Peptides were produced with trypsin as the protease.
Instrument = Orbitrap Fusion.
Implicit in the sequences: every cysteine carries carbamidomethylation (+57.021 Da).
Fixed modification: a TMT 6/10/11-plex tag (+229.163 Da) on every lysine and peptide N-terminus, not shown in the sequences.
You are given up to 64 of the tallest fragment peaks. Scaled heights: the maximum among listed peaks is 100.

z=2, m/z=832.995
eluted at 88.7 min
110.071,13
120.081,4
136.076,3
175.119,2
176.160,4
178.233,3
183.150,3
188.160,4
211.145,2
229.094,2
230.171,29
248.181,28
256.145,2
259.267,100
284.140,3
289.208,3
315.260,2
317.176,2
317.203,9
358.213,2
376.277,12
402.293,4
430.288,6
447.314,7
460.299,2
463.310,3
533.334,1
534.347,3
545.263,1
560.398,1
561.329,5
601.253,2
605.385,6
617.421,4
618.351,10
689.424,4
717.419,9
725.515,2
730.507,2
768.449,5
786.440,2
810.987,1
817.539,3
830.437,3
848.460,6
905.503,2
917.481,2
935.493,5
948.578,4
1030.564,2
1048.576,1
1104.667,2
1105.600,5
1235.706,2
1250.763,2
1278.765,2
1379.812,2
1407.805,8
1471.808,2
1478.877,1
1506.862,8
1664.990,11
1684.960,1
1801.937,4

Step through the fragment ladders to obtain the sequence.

From precursor m/z 832.995 and charge 2+, the neutral mass comes to 1663.975 Da.

y series read C-terminus first; origin at water plus a proton (19.018):
y1 376.277: +357.259 = K(+229.16)
y2 447.314: +71.037 = A
y3 560.398: +113.084 = L/I
y4 617.421: +57.023 = G
y5 730.507: +113.086 = L/I
y6 817.539: +87.032 = S
y7 948.578: +131.039 = M
y? 1104.667: +156.089 = a gap that fits R, or G + V (order open)
y? 1235.706: +131.039 = M
Difference between MH+ and the last y ion: 429.28 = a gap that fits L/I + S, or T + V, after taking off the terminal +229.16 (order open)

b ladder as read from the N-terminus, with a proton (1.007) as the base:
b1 317.203: +316.196 = S with the terminal +229.16
b2 430.288: +113.085 = L/I
b3 561.329: +131.041 = M
b4 618.351: +57.022 = G
b5 717.419: +99.068 = V
b6 848.460: +131.041 = M
b7 935.493: +87.033 = S
b8 1048.576: +113.083 = L/I
b9 1105.600: +57.024 = G
Gap from the last b ion to MH+ - H2O: 541.37 = an unresolved gap

Peptide match SIMGVMSLGIAK; calc. mass 1663.977 Da. The ladders do not distinguish L from I.

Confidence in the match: 99%
Fragment matches: 230.171 is whole tag, 289.208 is a1, 317.203 is b1, 376.277 is y1, 402.293 is a2, 430.288 is b2, 447.314 is y2, 533.334 is a3, 560.398 is y3, 561.329 is b3, 617.421 is y4, 618.351 is b4, 689.424 is a5, 717.419 is b5, 730.507 is y5, 817.539 is y6, 848.460 is b6, 917.481 is b7-H2O, 935.493 is b7, 948.578 is y7, 1030.564 is b8-H2O, 1048.576 is b8, 1104.667 is y9, 1105.600 is b9, 1235.706 is y10, 1664.990 is p